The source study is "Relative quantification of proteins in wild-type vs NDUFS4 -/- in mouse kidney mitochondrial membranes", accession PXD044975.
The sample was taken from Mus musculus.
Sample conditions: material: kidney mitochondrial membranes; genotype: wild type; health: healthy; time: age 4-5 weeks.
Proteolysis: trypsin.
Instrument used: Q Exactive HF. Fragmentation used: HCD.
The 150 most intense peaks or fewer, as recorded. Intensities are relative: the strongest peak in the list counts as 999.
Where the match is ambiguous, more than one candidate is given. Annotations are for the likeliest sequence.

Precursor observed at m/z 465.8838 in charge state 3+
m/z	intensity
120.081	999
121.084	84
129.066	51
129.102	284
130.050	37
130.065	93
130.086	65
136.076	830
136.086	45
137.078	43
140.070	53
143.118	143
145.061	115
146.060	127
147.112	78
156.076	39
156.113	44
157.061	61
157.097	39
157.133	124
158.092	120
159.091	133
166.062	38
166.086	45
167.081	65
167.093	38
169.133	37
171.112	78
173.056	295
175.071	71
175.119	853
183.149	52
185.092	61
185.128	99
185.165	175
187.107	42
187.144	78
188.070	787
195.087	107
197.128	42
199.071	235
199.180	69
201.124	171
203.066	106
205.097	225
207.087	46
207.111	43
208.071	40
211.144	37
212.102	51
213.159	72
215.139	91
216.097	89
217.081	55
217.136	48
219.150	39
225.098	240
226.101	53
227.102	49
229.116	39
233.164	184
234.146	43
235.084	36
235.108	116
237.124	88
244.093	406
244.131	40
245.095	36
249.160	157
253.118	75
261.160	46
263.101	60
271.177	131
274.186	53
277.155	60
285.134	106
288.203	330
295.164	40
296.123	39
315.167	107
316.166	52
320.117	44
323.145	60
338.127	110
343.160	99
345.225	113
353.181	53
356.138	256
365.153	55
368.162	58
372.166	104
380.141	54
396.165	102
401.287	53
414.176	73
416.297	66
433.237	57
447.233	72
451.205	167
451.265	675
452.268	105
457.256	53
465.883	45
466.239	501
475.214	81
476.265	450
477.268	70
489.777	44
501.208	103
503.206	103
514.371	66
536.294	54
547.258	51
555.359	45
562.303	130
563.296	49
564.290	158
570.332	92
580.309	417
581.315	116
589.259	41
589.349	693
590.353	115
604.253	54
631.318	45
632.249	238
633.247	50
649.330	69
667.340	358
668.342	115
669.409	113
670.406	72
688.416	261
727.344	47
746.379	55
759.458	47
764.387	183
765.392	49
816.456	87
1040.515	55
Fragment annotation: imm F (120.08), imm F isotope (121.08), imm Y (136.08), imm Y isotope (137.08), y1-NH3 (158.09), y1 (175.12), y2-NH3 (271.18), y2 (288.20), b3-H2O (338.13), b3 (356.14), b6++ (365.15), int. SHF (372.17), int. HFE-H2O (396.17), int. HFE (414.18), y3 (451.27), y3 isotope (452.27), p+++ (465.88), a4 (475.21), int. SHFE (501.21), b4 (503.21), y4-H2O (562.30), y4 (580.31), y4 isotope (581.32), a5 (604.25), b5 (632.25), b5 isotope (633.25), y5-H2O (649.33), y5 (667.34), y5 isotope (668.34), y6-H2O (746.38), y6 (764.39), y6 isotope (765.39)
Possible identities:
1. MSHFEPSEYIR 0.99
Mass error: +0.5 ppm
Cleavages seen: 8 of 10
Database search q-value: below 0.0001
From protein: Aconitate hydratase, mitochondrial (Aco2, Q99KI0)
Observed mass: 1394.630 Da